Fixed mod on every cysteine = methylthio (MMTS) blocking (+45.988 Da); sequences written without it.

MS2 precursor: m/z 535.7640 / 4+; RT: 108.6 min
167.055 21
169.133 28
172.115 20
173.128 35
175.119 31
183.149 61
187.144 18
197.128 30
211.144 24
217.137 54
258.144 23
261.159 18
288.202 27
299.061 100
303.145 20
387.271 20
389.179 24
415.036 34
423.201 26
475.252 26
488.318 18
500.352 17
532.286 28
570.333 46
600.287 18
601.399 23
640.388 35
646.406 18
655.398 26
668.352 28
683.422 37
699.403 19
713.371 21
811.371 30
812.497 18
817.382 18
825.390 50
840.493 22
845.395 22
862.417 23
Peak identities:
258.144	y2-NH3
532.286	y4
646.406	b6
Leading candidate: KGHPIIICNENDEVWAQK, tentative, 60%
Measured neutral mass: 2139.027 Da

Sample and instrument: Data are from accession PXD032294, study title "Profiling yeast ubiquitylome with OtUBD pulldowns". The analysed material came from Saccharomyces cerevisiae. The protease used was trypsin. What were the spectra measured on? Q Exactive.